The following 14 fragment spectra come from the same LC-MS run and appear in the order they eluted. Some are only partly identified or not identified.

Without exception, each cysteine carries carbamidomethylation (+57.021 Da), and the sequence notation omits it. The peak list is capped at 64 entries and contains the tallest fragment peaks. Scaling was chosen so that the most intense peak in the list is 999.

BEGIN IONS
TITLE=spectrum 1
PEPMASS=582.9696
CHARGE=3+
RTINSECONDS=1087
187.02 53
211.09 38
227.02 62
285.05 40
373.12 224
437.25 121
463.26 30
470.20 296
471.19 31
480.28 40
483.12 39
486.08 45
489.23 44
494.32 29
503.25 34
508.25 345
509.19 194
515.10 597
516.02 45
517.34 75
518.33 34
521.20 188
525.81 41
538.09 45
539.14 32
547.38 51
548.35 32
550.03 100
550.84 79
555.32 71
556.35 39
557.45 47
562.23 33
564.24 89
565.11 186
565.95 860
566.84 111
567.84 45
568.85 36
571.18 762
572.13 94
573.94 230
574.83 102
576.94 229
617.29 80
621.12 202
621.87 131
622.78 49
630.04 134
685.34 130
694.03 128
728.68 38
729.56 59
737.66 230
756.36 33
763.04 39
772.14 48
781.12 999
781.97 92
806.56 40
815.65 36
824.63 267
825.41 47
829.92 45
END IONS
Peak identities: 517.34 is y9 2+ | 565.95 is y10 2+ | 630.04 is y11 2+ | 694.03 is y12 2+ | 737.66 is y13 2+ | 781.12 is y14 2+ | 521.20 is y14 3+ | 824.63 is y15 2+ | 550.03 is y15 3+ | 187.02 is b2 | 489.23 is b5 | 617.29 is b6 | 508.25 is y9-H2O 2+ | 576.94 is parent-H2O 3+
Interpretation: VSSSQQPPLHSLSSHR - 99%
Mods: none
Molecular formula: C73H119N25O25
Calculated mass: 1745.8809 Da
Error: +3.5 ppm
Measured neutral mass: 1745.887 Da
Order not fixed by the main ion series: P8-R16

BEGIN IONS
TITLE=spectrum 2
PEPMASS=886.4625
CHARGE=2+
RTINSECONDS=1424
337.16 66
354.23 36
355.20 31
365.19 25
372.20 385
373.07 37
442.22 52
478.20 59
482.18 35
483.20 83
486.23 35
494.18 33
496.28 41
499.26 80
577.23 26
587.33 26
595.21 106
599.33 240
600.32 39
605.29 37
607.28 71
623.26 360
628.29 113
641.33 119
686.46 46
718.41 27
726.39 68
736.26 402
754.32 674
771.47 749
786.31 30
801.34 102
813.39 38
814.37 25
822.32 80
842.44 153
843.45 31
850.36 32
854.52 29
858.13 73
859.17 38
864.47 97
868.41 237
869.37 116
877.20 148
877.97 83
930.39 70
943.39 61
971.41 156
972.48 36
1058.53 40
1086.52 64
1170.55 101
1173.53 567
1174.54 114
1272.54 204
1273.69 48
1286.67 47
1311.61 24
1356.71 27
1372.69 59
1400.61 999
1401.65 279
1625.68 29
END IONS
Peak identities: 372.20 is y3 | 599.33 is y5 | 801.34 is y7 | 930.39 is y8 | 1086.52 is y10 | 1286.67 is y12 | 771.47 is y14 2+ | 486.23 is b4 | 686.46 is b6 | 842.44 is b8 | 971.41 is b9 | 1058.53 is b10 | 1173.53 is b11 | 1272.54 is b12 | 1400.61 is b13 | 1625.68 is b15 | 813.39 is b15 2+ | 354.23 is y3-H2O | 482.18 is y4-H2O | 483.20 is y4-NH3 | 726.39 is b7-NH3 | 943.39 is a9 | 1372.69 is a13 | 877.20 is parent-H2O 2+ | 373.07 is y3 isotope | 843.45 is b8 isotope | 972.48 is b9 isotope | 1174.54 is b11 isotope | 1273.69 is b12 isotope | 1401.65 is b13 isotope
Interpretation: TEVRSLGVESDVQPQK - 99%
Mods: none
Molecular formula: C74H126N22O28
Calculated mass: 1770.9112 Da
Error: -0.4 ppm
Measured neutral mass: 1770.910 Da
Order not fixed by the main ion series: T1-E2, V3-R4, S5-L6, G7-V8, P14-Q15

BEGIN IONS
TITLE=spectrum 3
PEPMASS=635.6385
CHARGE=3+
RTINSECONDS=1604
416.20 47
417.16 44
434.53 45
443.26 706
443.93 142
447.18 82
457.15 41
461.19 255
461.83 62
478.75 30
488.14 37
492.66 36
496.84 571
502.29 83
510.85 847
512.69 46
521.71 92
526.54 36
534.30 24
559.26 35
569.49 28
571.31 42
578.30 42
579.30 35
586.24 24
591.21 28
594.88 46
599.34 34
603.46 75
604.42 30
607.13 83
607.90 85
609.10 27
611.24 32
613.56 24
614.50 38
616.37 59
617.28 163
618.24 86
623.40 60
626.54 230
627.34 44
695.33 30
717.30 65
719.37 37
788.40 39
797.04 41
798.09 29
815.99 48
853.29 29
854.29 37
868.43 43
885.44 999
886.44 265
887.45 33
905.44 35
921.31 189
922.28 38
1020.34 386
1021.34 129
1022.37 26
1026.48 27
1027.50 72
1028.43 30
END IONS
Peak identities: 717.30 is y6 | 788.40 is y7 | 885.44 is y8 | 443.26 is y8 2+ | 921.31 is b7 | 1020.34 is b8 | 510.85 is b8 2+ | 461.19 is b7 2+ or y12-H2O 3+ | 886.44 is y8 isotope | 922.28 is b7 isotope | 1021.34 is b8 isotope
Interpretation: MVEM[+15.9949]HNYVPANSLQQK - 75%; else M[+15.9949]VEMHNYVPANSLQQK - 20%
The doubt is over which residue is modified.
Measured neutral mass: 1903.894 Da

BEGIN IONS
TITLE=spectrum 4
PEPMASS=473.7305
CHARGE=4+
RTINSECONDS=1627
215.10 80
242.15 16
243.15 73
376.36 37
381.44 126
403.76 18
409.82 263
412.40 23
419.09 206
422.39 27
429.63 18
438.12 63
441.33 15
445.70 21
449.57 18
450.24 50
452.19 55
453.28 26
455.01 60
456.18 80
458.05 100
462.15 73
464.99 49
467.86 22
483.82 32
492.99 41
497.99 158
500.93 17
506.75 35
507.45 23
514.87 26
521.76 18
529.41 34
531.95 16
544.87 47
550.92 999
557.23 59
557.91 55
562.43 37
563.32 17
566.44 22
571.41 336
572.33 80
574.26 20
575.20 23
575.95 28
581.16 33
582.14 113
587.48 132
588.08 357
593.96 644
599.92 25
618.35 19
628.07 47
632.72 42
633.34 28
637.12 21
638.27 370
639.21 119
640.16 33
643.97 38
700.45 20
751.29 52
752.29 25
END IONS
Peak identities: 452.19 is y4 | 581.16 is y5 | 638.27 is y6 | 751.29 is y7 | 550.92 is y14 3+ | 593.96 is y15 3+ | 243.15 is b2 | 497.99 is b8 2+ | 571.41 is b9 2+ | 381.44 is b9 3+ | 419.09 is b10 3+ | 215.10 is a2 | 639.21 is y6 isotope | 752.29 is y7 isotope
Interpretation: IESYLHNHFIGEGM[+15.9949]TK - 99%
Mods: oxidation on M14
Molecular formula: C84H126N22O26S
Calculated mass: 1890.8934 Da
Error: -0.3 ppm
Measured neutral mass: 1890.893 Da
Order not fixed by the main ion series: S3-H8, G13-K16

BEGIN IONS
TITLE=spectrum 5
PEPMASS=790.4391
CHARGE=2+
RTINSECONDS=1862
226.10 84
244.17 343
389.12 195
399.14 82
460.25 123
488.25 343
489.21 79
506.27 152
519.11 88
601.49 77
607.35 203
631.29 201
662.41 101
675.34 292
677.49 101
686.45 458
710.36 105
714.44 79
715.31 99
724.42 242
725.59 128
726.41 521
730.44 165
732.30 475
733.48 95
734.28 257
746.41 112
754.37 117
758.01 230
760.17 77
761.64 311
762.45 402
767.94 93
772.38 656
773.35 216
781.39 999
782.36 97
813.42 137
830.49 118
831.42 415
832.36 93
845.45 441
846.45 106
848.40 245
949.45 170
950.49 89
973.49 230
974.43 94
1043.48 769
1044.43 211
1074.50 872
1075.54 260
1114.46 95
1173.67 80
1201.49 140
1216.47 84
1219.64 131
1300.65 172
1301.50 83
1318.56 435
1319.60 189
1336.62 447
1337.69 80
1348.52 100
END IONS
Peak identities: 244.17 is y2 | 631.29 is y7 | 732.30 is y8 | 845.45 is y9 | 973.49 is y10 | 1074.50 is y11 | 1173.67 is y12 | 686.45 is y14 2+ | 506.27 is b5 | 607.35 is b6 | 848.40 is b8 | 949.45 is b9 | 1336.62 is b14 | 226.10 is y2-H2O | 714.44 is y8-H2O | 715.31 is y8-NH3 | 677.49 is y14-H2O 2+ | 389.12 is b4-H2O | 488.25 is b5-H2O | 830.49 is b8-H2O | 831.42 is b8-NH3 | 1219.64 is b13-H2O | 1318.56 is b14-H2O | 781.39 is parent-H2O 2+ | 733.48 is y8 isotope | 832.36 is b8-NH3 isotope | 846.45 is y9 isotope | 950.49 is b9 isotope | 974.43 is y10 isotope | 1075.54 is y11 isotope | 1337.69 is b14 isotope
Interpretation: [-17.0265]-QPPTVTKITGGSSVPK - 99%
Mods: cyclisation to pyroglutamate on the N-terminus
Molecular formula: C70H118N18O23
Calculated mass: 1578.8617 Da
Error: +1.2 ppm
Measured neutral mass: 1578.864 Da
Order not fixed by the main ion series: Q1-P2, P3-T4, G10-V14, P15-K16

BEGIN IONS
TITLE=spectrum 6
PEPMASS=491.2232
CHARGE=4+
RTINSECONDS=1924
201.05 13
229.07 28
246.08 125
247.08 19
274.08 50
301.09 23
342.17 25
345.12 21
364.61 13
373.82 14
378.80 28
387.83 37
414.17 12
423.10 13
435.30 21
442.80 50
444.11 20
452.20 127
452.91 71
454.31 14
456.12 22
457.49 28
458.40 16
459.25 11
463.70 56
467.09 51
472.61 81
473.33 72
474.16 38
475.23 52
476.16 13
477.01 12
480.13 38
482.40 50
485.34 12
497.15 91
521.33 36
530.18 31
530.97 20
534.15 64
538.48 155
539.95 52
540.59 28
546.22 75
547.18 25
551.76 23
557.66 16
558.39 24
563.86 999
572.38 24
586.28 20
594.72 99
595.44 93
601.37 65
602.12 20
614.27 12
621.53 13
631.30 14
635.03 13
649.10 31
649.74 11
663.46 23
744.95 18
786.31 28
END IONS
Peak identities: 475.23 is y3 | 546.22 is y4 | 452.20 is y7 2+ | 538.48 is y9 2+ | 594.72 is y10 2+ | 663.46 is y11 2+ | 497.15 is y12 3+ | 563.86 is y14 3+ | 274.08 is b2 | 345.12 is b3 | 472.61 is b8 2+ | 456.12 is b4-H2O | 246.08 is a2 | 476.16 is y3 isotope | 547.18 is y4 isotope
Interpretation: CLAEYHLGDYGHAWNR - 99%
Mods: only the fixed ones
Molecular formula: C87H120N26O25S
Calculated mass: 1960.8639 Da
Error: -0.1 ppm
Measured neutral mass: 1960.864 Da
Order not fixed by the main ion series: C1-L2, Y10-H12, W14-R16

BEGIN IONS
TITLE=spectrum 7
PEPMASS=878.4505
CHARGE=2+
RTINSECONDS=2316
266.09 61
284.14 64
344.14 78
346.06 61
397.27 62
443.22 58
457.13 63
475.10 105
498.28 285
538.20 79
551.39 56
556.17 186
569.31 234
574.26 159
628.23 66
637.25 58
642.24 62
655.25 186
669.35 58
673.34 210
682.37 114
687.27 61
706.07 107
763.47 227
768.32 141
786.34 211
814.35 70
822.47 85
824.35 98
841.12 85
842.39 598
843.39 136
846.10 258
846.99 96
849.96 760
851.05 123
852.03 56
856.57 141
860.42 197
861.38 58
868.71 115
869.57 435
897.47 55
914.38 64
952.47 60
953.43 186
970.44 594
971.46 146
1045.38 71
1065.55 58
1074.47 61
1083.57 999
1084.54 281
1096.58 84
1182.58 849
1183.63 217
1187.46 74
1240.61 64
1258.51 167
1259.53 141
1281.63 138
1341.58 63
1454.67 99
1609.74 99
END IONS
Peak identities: 284.14 is y2 | 397.27 is y3 | 498.28 is y4 | 569.31 is y5 | 682.37 is y6 | 842.39 is y7 | 970.44 is y8 | 1083.57 is y9 | 1182.58 is y10 | 1281.63 is y11 | 706.07 is y12 2+ | 763.47 is y13 2+ | 346.06 is b3 | 475.10 is b4 | 574.26 is b5 | 673.34 is b6 | 786.34 is b7 | 914.38 is b8 | 1074.47 is b9 | 1187.46 is b10 | 1258.51 is b11 | 1609.74 is b14 | 266.09 is y2-H2O | 551.39 is y5-H2O | 824.35 is y7-H2O | 952.47 is y8-H2O | 953.43 is y8-NH3 | 1065.55 is y9-H2O | 457.13 is b4-H2O | 556.17 is b5-H2O | 655.25 is b6-H2O | 768.32 is b7-H2O | 897.47 is b8-NH3 | 1240.61 is b11-H2O | 1341.58 is b12-H2O | 1454.67 is b13-H2O | 869.57 is parent-H2O 2+ | 843.39 is y7 isotope | 971.46 is y8 isotope | 1084.54 is y9 isotope | 1183.63 is y10 isotope | 1259.53 is b11 isotope
Interpretation: TEDEVVLQCIATIHK - 99%
Mods: only the fixed ones
Molecular formula: C75H126N20O26S
Calculated mass: 1754.8873 Da
Error: -0.5 ppm
Measured neutral mass: 1754.886 Da
Order not fixed by the main ion series: T1-E2

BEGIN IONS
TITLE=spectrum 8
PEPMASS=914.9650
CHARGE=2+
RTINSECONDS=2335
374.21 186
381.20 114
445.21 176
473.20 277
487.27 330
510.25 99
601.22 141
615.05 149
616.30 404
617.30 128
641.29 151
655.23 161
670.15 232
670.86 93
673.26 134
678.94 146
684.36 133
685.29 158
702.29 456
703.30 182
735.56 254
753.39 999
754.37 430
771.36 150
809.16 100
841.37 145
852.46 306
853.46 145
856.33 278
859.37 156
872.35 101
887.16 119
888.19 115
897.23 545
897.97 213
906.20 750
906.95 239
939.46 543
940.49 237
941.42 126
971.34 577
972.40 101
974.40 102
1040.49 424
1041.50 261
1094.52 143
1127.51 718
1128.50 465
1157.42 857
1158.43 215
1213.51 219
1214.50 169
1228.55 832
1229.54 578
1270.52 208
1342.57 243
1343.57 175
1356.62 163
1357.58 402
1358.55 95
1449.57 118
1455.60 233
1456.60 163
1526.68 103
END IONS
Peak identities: 374.21 is y3 | 487.27 is y4 | 616.30 is y5 | 753.39 is y6 | 852.46 is y7 | 939.46 is y8 | 1040.49 is y9 | 1127.51 is y10 | 1228.55 is y11 | 615.05 is y11 2+ | 1356.62 is y12 | 678.94 is y12 2+ | 735.56 is y13 2+ | 809.16 is y14 2+ | 859.37 is y15 2+ | 473.20 is b4 | 601.22 is b5 | 702.29 is b6 | 1213.51 is b11 | 1342.57 is b12 | 1455.60 is b13 | 1526.68 is b14 | 684.36 is b6-H2O | 685.29 is b6-NH3 | 771.36 is b7-H2O | 872.35 is b8-H2O | 445.21 is a4 | 906.20 is parent-H2O 2+ | 617.30 is y5 isotope | 703.30 is b6 isotope | 754.37 is y6 isotope | 853.46 is y7 isotope | 940.49 is y8 isotope | 1041.50 is y9 isotope | 1128.50 is y10 isotope | 1214.50 is b11 isotope | 1229.54 is y11 isotope | 1343.57 is b12 isotope | 1456.60 is b13 isotope
Interpretation: [-17.0265]-QTFLQTSTSVHELAQR - 99%
Mods: cyclisation to pyroglutamate on the N-terminus
Molecular formula: C79H125N23O27
Calculated mass: 1827.9115 Da
Error: +2.1 ppm
Measured neutral mass: 1827.915 Da
Order not fixed by the main ion series: Q15-R16

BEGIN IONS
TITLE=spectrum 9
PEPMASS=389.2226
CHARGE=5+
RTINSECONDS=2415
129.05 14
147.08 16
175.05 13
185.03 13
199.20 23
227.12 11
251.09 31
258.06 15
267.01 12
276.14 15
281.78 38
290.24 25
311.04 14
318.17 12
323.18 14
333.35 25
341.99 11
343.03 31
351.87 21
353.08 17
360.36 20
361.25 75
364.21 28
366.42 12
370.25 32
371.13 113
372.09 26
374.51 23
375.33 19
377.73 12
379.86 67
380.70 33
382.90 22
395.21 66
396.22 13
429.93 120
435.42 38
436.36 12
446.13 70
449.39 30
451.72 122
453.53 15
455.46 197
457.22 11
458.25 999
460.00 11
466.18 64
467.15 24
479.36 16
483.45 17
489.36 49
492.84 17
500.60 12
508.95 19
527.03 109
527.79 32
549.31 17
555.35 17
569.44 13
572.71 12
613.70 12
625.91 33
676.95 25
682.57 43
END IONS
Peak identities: 395.21 is y3 | 466.18 is y4 | 458.25 is y8 2+ | 676.95 is y11 2+ | 451.72 is y11 3+ | 364.21 is b3 | 682.57 is b11 2+ | 455.46 is b11 3+ | 199.20 is a2 | 527.03 is y13 3+ or y9 2+ | 396.22 is y3 isotope | 467.15 is y4 isotope
Interpretation: LLHLIWIHAEHLAGYR - 99%
Mods: none
Molecular formula: C93H140N26O20
Calculated mass: 1941.0737 Da
Error: +1.5 ppm
Measured neutral mass: 1941.077 Da
Order not fixed by the main ion series: L1-H3, W6-H8, A9-H11, G14-R16

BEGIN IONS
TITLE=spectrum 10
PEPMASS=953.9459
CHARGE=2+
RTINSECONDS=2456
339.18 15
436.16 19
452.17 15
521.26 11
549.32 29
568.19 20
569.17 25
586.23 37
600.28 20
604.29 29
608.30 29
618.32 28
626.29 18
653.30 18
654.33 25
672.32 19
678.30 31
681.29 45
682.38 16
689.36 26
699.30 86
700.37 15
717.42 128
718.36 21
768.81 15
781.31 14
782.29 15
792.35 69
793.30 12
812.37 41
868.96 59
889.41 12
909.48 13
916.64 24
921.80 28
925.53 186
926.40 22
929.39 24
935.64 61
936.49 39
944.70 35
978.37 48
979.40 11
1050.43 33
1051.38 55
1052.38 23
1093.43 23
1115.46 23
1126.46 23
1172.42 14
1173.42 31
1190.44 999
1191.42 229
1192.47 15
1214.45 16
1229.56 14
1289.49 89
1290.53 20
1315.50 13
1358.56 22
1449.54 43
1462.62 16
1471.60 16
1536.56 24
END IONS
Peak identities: 549.32 is y4 | 678.30 is y5 | 792.35 is y6 | 978.37 is y7 | 1093.43 is y8 | 1190.44 is y9 | 1289.49 is y10 | 1449.54 is y11 | 1536.56 is y12 | 812.37 is y13 2+ | 868.96 is y14 2+ | 618.32 is b6 | 717.42 is b7 | 929.39 is b9 | 1115.46 is b10 | 1229.56 is b11 | 1358.56 is b12 | 1173.42 is y9-NH3 | 699.30 is b7-H2O | 689.36 is a7 | 700.37 is b7-H2O isotope | 718.36 is b7 isotope | 793.30 is y6 isotope | 979.40 is y7 isotope | 1191.42 is y9 isotope | 1290.53 is y10 isotope
Interpretation: VALSSCVPDWNELM[+15.9949]NR - 99%
Mods: oxidation on M14
Molecular formula: C80H127N23O27S2
Calculated mass: 1905.8713 Da
Error: +3.1 ppm
Measured neutral mass: 1905.877 Da
Order not fixed by the main ion series: V1-A2, L13-R16

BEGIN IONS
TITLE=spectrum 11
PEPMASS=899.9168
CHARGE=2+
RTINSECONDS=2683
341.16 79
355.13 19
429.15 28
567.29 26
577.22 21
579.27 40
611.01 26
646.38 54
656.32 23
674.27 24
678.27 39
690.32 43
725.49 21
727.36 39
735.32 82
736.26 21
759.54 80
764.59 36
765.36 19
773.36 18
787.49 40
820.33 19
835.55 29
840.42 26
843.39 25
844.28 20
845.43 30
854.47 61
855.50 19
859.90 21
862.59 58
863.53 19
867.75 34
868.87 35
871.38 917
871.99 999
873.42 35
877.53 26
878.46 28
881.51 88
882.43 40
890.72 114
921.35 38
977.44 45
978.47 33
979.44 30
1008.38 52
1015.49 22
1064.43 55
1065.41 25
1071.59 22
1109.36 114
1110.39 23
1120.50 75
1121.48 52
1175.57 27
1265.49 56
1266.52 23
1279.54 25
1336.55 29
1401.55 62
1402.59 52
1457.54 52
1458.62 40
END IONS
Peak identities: 577.22 is y5 | 678.27 is y6 | 735.32 is y7 | 921.35 is y8 | 1008.38 is y9 | 1109.36 is y10 | 1265.49 is y12 | 1336.55 is y13 | 690.32 is b6 | 878.46 is b8 | 1064.43 is b9 | 1121.48 is b10 | 1279.54 is b12 | 773.36 is b7-H2O | 890.72 is parent-H2O 2+ | 736.26 is y7 isotope | 1065.41 is b9 isotope | 1110.39 is y10 isotope | 1266.52 is y12 isotope
Interpretation: WYLAGVTSWGTGCGQR - 90%
Mods: only the fixed ones
Molecular formula: C80H115N23O23S
Calculated mass: 1797.8257 Da
Error: -3.7 ppm
Measured neutral mass: 1797.819 Da
Order not fixed by the main ion series: W1-L3, G5-V6, C13-R16

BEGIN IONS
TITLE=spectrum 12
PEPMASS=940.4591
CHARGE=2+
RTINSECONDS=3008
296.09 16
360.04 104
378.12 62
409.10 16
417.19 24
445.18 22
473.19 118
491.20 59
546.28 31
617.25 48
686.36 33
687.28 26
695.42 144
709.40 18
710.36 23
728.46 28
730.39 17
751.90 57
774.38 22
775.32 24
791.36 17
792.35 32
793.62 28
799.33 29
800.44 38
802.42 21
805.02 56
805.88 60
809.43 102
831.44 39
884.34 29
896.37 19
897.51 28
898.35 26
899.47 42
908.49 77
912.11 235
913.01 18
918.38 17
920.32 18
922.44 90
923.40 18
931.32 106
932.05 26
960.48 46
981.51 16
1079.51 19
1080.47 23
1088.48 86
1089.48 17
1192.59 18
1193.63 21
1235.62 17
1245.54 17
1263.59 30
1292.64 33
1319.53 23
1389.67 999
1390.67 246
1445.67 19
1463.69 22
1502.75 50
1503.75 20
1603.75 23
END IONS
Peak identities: 417.19 is y3 | 546.28 is y4 | 730.39 is y6 | 831.44 is y7 | 960.48 is y8 | 1088.48 is y9 | 1292.64 is y11 | 1389.67 is y12 | 695.42 is y12 2+ | 1502.75 is y13 | 751.90 is y13 2+ | 1603.75 is y14 | 802.42 is y14 2+ | 378.12 is b3 | 491.20 is b4 | 792.35 is b7 | 1263.59 is b11 | 1463.69 is b13 | 686.36 is y12-H2O 2+ | 360.04 is b3-H2O | 473.19 is b4-H2O | 774.38 is b7-H2O | 775.32 is b7-NH3 | 1245.54 is b11-H2O | 1445.67 is b13-H2O | 931.32 is parent-H2O 2+ | 1089.48 is y9 isotope | 1390.67 is y12 isotope | 1503.75 is y13 isotope
Interpretation: M[+15.9949]ETLPGFQETLAEELR - 99%
Mods: oxidation on M1
Molecular formula: C81H130N20O29S
Calculated mass: 1878.9033 Da
Error: +0.2 ppm
Measured neutral mass: 1878.904 Da
Order not fixed by the main ion series: M1-E2, G6-F7, E14-R16

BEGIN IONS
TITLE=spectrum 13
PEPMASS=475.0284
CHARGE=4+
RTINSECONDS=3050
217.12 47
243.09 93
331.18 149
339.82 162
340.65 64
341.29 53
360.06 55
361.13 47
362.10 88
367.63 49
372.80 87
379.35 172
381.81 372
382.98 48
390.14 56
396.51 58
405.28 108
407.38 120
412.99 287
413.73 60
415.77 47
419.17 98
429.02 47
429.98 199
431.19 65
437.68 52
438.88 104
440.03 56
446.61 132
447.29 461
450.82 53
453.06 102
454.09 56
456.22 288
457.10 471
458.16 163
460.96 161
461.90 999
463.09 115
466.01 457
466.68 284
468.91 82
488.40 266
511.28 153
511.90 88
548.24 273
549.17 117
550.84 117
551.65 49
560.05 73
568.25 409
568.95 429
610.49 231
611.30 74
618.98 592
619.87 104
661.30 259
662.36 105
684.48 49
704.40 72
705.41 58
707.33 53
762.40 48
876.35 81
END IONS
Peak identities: 461.90 is y8 2+ | 511.28 is y9 2+ | 568.25 is y10 2+ | 379.35 is y10 3+ | 618.98 is y11 2+ | 217.12 is b3 2+ | 548.24 is b4 | 661.30 is b5 | 331.18 is b5 2+ | 762.40 is b6 | 381.81 is b6 2+ | 438.88 is b7 2+ | 488.40 is b8 2+ | 243.09 is y2-NH3 | 405.28 is a3 or y7 2+ | 876.35 is b7 or b15 2+ | 549.17 is b4 isotope | 662.36 is b5 isotope
Interpretation: RIYDITNVLEGIHLIK - 99%
Mods: none
Molecular formula: C87H145N23O24
Calculated mass: 1896.0833 Da
Error: +0.6 ppm
Measured neutral mass: 1896.084 Da
Order not fixed by the main ion series: R1-Y3, L9-K16

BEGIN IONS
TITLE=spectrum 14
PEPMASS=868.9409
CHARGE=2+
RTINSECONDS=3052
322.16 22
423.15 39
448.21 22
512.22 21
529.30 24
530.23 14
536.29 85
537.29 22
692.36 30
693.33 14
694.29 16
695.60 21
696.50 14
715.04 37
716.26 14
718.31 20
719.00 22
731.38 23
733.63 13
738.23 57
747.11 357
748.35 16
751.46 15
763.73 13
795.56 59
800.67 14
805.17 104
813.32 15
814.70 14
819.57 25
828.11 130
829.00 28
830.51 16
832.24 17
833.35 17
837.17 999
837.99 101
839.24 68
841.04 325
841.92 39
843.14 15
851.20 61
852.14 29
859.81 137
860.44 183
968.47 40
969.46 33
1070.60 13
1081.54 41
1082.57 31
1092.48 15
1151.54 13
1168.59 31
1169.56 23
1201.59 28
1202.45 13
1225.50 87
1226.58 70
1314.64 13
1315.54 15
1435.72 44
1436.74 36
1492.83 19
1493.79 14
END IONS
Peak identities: 322.16 is y2 | 423.15 is y3 | 536.29 is y4 | 692.36 is y6 | 968.47 is y8 | 1081.54 is y9 | 1168.59 is y10 | 1225.50 is y11 | 1435.72 is y13 | 718.31 is y13 2+ | 747.11 is y14 2+ | 795.56 is y15 2+ | 512.22 is b5 | 1201.59 is b12 | 1314.64 is b13 | 859.81 is parent-H2O 2+ | 537.29 is y4 isotope | 693.33 is y6 isotope | 1082.57 is y9 isotope | 1169.56 is y10 isotope | 1202.45 is b12 isotope | 1226.58 is y11 isotope | 1436.74 is y13 isotope
Interpretation: M[+15.9949]PGPLGSLEM[+15.9949]GVLTFR - 99%
Mods: oxidation on M1 and oxidation on M10
Molecular formula: C76H125N19O23S2
Calculated mass: 1735.8637 Da
Error: +2.0 ppm
Measured neutral mass: 1735.867 Da
Order not fixed by the main ion series: P4-L5, E9-M10, G11-V12, F15-R16

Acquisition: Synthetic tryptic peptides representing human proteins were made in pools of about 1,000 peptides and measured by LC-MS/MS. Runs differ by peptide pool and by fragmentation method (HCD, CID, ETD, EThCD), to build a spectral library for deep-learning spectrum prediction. Sample details: run type: standard; material: synthetic tryptic peptide pool. Spectra from Orbitrap Fusion ETD, fragmentation method CID. Fragment m/z values are accurate only to about 0.5. The peptides are synthetic standards.